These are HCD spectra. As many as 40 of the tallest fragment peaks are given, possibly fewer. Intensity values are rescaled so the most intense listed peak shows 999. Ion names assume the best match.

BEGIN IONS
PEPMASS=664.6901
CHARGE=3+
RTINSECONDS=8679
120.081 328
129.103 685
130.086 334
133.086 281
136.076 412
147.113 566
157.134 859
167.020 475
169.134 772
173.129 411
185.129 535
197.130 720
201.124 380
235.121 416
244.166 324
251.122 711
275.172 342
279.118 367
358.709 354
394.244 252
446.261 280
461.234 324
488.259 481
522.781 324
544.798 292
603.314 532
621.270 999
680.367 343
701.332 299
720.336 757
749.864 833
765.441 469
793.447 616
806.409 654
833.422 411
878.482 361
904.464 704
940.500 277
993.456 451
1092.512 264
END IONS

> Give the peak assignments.
147.113 (y1), 275.172 (y3), 461.234 (y5), 621.270 (y6), 720.336 (y7), 833.422 (y8), 993.456 (y9), 1092.512 (y10), 701.332 (y13^2), 749.864 (y14^2), 806.409 (y15^2), 904.464 (y17^2), 603.314 (y17^3), 185.129 (b2), 129.103 (y1-H2O), 130.086 (y1-NH3), 157.134 (a2), 169.134 (int. PV-CO), 197.130 (int. PV), 235.121 (int. PH)

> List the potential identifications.
IAPVLPHTAVC(+57.02)LVC(+57.02)GEAGK
Conf.: secure, 99%
Not ruled out: -